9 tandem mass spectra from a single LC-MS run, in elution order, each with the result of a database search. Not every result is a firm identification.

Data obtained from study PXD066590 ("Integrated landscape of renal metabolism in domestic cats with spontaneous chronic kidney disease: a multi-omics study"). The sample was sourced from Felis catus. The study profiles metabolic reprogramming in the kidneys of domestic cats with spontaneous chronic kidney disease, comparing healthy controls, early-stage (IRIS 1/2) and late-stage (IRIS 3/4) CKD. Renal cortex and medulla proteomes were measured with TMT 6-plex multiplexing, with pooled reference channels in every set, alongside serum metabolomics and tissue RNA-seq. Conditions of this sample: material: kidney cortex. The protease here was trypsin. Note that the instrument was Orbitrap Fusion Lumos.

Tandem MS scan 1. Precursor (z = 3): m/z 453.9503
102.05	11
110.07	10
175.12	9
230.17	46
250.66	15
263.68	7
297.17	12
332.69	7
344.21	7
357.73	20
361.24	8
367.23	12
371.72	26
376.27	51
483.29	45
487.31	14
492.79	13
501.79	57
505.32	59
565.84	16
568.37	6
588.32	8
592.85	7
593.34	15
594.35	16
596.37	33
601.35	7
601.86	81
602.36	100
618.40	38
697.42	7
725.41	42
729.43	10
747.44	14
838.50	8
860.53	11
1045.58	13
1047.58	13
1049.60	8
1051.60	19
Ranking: {"(tmt)-NRLELEK(tmt)": 0.99}
Theoretical neutral mass: 1358.8287 Da; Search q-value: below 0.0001; Protein's organism: Felis catus
Peak labels:
- 376.27: y1
- 505.32: y2
- 618.40: y3
- 747.44: y4
- 860.53: y5
- 344.21: b1
- 250.66: b2^2+
- 371.72: b4^2+
- 492.79: b6^2+
- 487.31: y2-18
- 729.43: y4-18
- 483.29: b2-17
- 596.37: b3-17
- 725.41: b4-17
- 838.50: b5-17
- 102.05: immonium E
- 230.17: intact tag

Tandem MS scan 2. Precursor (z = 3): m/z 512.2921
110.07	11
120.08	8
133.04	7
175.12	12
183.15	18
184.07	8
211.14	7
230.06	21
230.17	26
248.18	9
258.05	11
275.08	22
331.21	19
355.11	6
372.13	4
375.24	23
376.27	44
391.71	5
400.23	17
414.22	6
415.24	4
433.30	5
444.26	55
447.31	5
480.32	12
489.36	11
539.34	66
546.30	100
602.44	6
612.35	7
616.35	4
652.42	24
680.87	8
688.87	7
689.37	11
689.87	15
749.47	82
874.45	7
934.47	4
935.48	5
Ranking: {"(tmt)-VDPAFDK(tmt)ER": 0.98}
Theoretical neutral mass: 1533.8557 Da; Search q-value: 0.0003; Protein's organism: Felis catus
Peak labels:
- 175.12: y1
- 331.21: y3^2+
- 546.30: y7^2+
- 444.26: b2
- 612.35: b4
- 874.45: b6
- 616.35: b7^2+
- 680.87: b8^2+
- 120.08: immonium F
- 230.17: intact tag

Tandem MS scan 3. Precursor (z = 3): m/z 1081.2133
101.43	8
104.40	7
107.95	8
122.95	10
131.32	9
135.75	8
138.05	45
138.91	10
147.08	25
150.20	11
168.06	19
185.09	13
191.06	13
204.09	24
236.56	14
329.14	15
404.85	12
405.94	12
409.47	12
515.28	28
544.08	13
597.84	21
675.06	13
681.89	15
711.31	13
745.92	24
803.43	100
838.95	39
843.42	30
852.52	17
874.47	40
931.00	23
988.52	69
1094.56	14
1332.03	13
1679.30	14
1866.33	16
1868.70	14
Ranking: {"(tmt)-ALRPGQPGSTPAQDAALDPDPNPGSSPVTAQ": 0.90}
Theoretical neutral mass: 3240.6214 Da; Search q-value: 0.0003; Protein's organism: Felis catus
Peak labels:
- 147.08: y1
- 515.28: y5
- 843.42: y9
- 852.52: b6
- 597.84: b10^2+
- 681.89: b12^2+
- 745.92: b13^2+
- 803.43: b14^2+
- 838.95: b15^2+
- 874.47: b16^2+
- 931.00: b17^2+
- 988.52: b18^2+
- 1094.56: b20^2+
- 185.09: SP internal
- 329.14: PGSS internal

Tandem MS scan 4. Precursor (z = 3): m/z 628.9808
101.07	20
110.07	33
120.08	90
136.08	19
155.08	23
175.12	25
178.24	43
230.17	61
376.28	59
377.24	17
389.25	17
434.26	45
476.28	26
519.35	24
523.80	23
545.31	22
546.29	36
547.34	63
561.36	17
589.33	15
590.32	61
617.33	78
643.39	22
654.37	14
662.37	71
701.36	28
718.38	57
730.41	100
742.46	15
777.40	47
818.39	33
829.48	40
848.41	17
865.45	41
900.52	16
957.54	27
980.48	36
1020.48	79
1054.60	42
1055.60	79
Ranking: {"(tmt)-FGIDDQDFQNSLTR": 0.99}
Theoretical neutral mass: 1883.9216 Da; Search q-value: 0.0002; Protein's organism: Felis catus
Peak labels:
- 175.12: y1
- 389.25: y3
- 476.28: y4
- 590.32: y5
- 718.38: y6
- 865.45: y7
- 980.48: y8
- 377.24: b1
- 434.26: b2
- 547.34: b3
- 662.37: b4
- 777.40: b5
- 1020.48: b7
- 701.36: y6-17
- 519.35: a3
- 101.07: immonium Q
- 120.08: immonium F
- 230.17: intact tag

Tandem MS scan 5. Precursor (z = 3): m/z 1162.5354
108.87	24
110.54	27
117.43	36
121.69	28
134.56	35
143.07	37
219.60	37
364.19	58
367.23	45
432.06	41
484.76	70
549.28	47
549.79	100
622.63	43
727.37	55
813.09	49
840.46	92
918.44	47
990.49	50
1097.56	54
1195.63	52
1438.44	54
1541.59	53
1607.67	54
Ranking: {"(tmt)-HSLC(cam)IQEVFPEDTGTYTC(cam)EAWNSAGEVR": 0.60}
Peak labels:
- 918.44: y8
- 367.23: b1
- 727.37: b4
- 364.19: b4^2+
- 840.46: b5
- 484.76: b6^2+
- 1097.56: b7
- 549.28: b7^2+

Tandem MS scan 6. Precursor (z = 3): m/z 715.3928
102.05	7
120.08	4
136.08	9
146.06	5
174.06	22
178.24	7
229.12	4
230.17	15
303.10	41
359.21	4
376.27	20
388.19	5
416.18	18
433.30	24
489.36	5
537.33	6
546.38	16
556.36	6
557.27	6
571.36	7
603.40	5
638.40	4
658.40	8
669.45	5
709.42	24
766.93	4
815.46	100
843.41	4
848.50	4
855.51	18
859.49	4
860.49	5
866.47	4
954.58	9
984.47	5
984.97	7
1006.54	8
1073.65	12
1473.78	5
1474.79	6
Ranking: {"(ac)-MELVPDTSRPPLQYVK(tmt)": 0.99}
Theoretical neutral mass: 2143.1550 Da; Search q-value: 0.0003; Protein's organism: Felis catus
Peak labels:
- 376.27: y1
- 638.40: y3
- 1073.65: y7
- 537.33: y7^2+
- 709.42: y10^2+
- 766.93: y11^2+
- 815.46: y12^2+
- 174.06: b1
- 303.10: b2
- 416.18: b3
- 146.06: a1
- 388.19: a3
- 557.27: PDTSR internal
- 102.05: immonium E
- 136.08: immonium Y
- 230.17: intact tag
Probably co-isolated: (tmt)-VNIIGEVVDQGSTNLK(tmt) [z=3] - y2 489.36, b3 556.36, y3 603.40, b4 669.45, y6 848.50, b6 855.51, b7 954.58

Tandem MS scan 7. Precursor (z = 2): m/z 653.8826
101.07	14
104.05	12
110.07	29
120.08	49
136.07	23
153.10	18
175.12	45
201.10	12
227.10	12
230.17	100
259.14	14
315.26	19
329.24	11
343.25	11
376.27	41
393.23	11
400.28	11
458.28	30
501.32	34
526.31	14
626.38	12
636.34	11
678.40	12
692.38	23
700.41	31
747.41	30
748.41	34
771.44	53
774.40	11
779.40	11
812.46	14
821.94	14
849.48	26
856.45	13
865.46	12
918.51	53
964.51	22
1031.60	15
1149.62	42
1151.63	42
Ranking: {"(tmt)-IDLEAFITR": 0.99}
Theoretical neutral mass: 1305.7495 Da; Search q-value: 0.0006; Protein's organism: Felis catus
Peak labels:
- 175.12: y1
- 849.48: y7
- 964.51: y8
- 343.25: b1
- 458.28: b2
- 700.41: b4
- 771.44: b5
- 918.51: b6
- 1031.60: b7
- 259.14: y2-17
- 315.26: a1
- 120.08: immonium F
- 230.17: intact tag

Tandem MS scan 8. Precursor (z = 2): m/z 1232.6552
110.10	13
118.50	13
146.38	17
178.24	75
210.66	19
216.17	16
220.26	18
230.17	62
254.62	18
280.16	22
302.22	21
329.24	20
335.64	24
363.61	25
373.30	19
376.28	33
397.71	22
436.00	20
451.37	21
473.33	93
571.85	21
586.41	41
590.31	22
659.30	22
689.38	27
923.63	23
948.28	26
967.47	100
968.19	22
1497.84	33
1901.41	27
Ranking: {"(tmt)-VTC(cam)VYDPLGTIGEEDLPK(tmt)": 0.90}
Theoretical neutral mass: 2463.2973 Da; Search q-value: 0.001; Protein's organism: Felis catus
Peak labels:
- 376.28: y1
- 473.33: y2
- 586.41: y3
- 1497.84: y12
- 329.24: b1
- 590.31: b3
- 689.38: b4
- 967.47: b6
- 230.17: intact tag

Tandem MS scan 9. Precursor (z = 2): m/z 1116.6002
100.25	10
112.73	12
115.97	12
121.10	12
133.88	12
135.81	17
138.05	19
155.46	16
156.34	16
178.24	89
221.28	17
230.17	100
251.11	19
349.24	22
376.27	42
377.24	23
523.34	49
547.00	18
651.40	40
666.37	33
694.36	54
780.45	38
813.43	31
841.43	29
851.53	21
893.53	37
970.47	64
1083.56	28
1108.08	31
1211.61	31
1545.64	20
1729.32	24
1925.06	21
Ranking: {"(tmt)-FSTEFELQQLEQFK(tmt)": 0.99}
Theoretical neutral mass: 2231.1880 Da; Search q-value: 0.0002; Protein's organism: Felis catus
Peak labels:
- 376.27: y1
- 523.34: y2
- 651.40: y3
- 780.45: y4
- 893.53: y5
- 377.24: b1
- 694.36: b4
- 841.43: b5
- 970.47: b6
- 1083.56: b7
- 1211.61: b8
- 349.24: a1
- 666.37: a4
- 1108.08: parent-17^2+
- 230.17: intact tag